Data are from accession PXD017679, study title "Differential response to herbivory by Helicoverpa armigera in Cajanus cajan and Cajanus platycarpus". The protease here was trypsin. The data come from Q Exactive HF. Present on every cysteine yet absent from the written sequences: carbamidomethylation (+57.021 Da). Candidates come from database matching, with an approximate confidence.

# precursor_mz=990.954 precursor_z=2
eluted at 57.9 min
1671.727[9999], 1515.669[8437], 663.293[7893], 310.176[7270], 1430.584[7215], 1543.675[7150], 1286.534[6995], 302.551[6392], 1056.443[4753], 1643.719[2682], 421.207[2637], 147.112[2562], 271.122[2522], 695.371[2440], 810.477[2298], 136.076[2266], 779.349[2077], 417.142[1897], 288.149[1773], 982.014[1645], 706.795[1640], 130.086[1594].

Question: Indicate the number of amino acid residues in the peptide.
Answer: Its length is 16 residues.

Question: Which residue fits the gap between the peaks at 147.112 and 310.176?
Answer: A difference of 163.064 is observed; it matches tyrosine (Y), residue mass 163.063.

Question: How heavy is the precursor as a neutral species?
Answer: The m/z less the proton mass (1.00728), all multiplied by 2, is 1979.893 Da.

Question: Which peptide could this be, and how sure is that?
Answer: MRYPDYTETESGLQYK 99%

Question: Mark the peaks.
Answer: y1 147.112; y2 310.176; y6 695.371; b2 288.149; b5 663.293; b8 1056.443; b10 1286.534; b12 1430.584; b13 1543.675; b14 1671.727; y1-17 130.086; y3-17 421.207; b2-17 271.122; b12-18^2 706.795; a13 1515.669; imm(Y) 136.076

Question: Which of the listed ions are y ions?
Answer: y1, y2 and y6.

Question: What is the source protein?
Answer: peptidylprolyl isomerase (KK1_019615, A0A151TD73), residues 43 to 58.

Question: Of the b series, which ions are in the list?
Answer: b2, b5, b8, b10, b12, b13 and b14.